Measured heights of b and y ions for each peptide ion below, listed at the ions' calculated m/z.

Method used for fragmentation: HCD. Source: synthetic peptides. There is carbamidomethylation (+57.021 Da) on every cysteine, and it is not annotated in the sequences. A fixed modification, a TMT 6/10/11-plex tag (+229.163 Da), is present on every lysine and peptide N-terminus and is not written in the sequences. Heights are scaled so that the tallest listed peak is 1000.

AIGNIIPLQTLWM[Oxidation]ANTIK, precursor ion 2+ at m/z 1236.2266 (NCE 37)
301.21/340 = b1
376.28/410 = y1
414.29/230 = b2
471.31/130 = b3
489.36/150 = y2
585.36/870 = b4
590.41/140 = y3
698.44/1000 = b5
704.45/140 = y4
775.49/170 = y5
811.52/930 = b6
922.52/40 = y6
1021.66/50 = b8
1108.60/40 = y7
1149.72/30 = b9
1221.69/10 = y8
1250.77/30 = b10
1363.85/30 = b11
1549.93/20 = b12
1660.93/20 = y12

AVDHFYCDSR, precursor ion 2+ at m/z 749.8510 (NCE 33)
175.12/160 = y1
262.15/1000 = y2
301.21/200 = b1
400.22/60 = b5 2+
400.28/130 = b2
481.75/50 = b6 2+
515.30/780 = b3
537.21/30 = y4
561.77/20 = b7 2+
619.28/100 = b8 2+
652.36/200 = b4
700.27/70 = y5
799.43/110 = b5
847.34/80 = y6
962.49/70 = b6
984.40/590 = y7
1099.43/90 = y8
1198.49/50 = y9
1237.55/240 = b8

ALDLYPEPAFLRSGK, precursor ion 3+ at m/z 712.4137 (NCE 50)
301.21/290 = b1
376.28/40 = y1
414.29/110 = b2
433.30/80 = y2
520.33/130 = y3
529.32/1000 = b3
552.84/20 = y8 2+
642.40/220 = b4
676.43/10 = y4
747.42/70 = y11 2+
805.47/100 = b5
1031.56/20 = b7
1104.67/40 = y8
1330.77/20 = y10

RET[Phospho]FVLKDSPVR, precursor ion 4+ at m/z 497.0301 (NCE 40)
175.12/990 = y1
186.12/20 = y3 2+
193.64/220 = b1 2+
258.16/260 = b2 2+
274.19/50 = y2
348.67/90 = b3 2+
371.24/150 = y3
386.27/90 = b1
458.27/1000 = y4
465.78/410 = y6 2+
471.74/70 = b5 2+
509.95/110 = b8 3+
515.31/60 = b2
522.32/900 = y7 2+
528.28/30 = b6 2+
571.86/430 = y8 2+
573.30/220 = y5
645.39/430 = y9 2+

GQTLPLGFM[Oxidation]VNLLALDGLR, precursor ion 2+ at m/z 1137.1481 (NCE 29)
175.12/100 = y1
287.19/40 = b1
345.22/860 = y3
415.25/130 = b2
460.25/50 = y4
516.30/330 = b3
573.34/50 = y5
629.38/1000 = b4
644.37/70 = y6
726.43/30 = b5
757.46/40 = y7
822.96/50 = y15 2+
839.52/170 = b6
870.54/30 = y8
879.50/10 = y16 2+
896.54/80 = b7
984.58/50 = y9
1043.61/100 = b8
1083.65/110 = y10
1190.64/30 = b9
1230.69/40 = y11
1289.71/50 = b10
1377.76/30 = y12
1403.76/20 = b11
1434.78/90 = y13
1516.84/20 = b12
1547.86/20 = y14
1644.91/420 = y15
1758.00/30 = y16
1859.05/40 = y17
1929.07/130 = b16

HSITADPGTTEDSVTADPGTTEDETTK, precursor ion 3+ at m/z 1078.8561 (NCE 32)
367.23/100 = b1
376.28/150 = y1
427.73/50 = b6 2+
454.26/80 = b2
476.26/10 = b7 2+
477.32/130 = y2
504.77/30 = b8 2+
555.29/30 = b9 2+
567.35/110 = b3
578.37/150 = y3
605.80/10 = y9 2+
654.33/430 = y10 2+
668.39/80 = b4
707.41/160 = y4
711.84/30 = y11 2+
727.85/120 = b12 2+
739.43/120 = b5
771.37/120 = b13 2+
797.89/20 = y13 2+
820.90/10 = b14 2+
822.44/130 = y5
854.46/1000 = b6
951.48/90 = y6
964.46/20 = b17 2+
1008.53/40 = b8
1052.53/90 = y7
1109.58/40 = b9
1153.58/40 = y8
1210.60/50 = y9
1307.65/330 = y10
1339.67/10 = b11
1422.68/60 = y11
1454.70/10 = b12
1493.72/20 = y12
1594.76/30 = y13

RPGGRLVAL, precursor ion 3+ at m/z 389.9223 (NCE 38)
132.10/1000 = y1
193.64/528 = b1 2+
203.14/389 = y2
377.24/222 = b5 2+
386.27/83 = b1
391.75/83 = y8 2+
433.78/83 = b6 2+
483.32/83 = b2
597.37/56 = b4
685.44/56 = y7
782.49/250 = y8

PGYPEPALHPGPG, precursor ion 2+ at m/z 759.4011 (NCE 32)
173.09/430 = y2
230.11/180 = y3
327.17/1000 = y4
384.24/30 = b2
464.23/70 = y5
547.31/190 = b3
596.32/280 = b9 2+
644.85/40 = b10 2+
673.36/180 = b11 2+
745.40/80 = y8
773.40/210 = b5
941.49/140 = b7
971.49/40 = y10
1054.58/370 = b8
1191.64/480 = b9

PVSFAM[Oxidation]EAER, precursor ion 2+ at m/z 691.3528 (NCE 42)
175.12/1000 = y1
304.16/80 = y2
327.22/40 = b1
375.20/460 = y3
426.29/360 = b2
504.24/170 = y4
513.32/380 = b3
660.39/370 = b4
731.43/430 = b5
878.46/20 = b6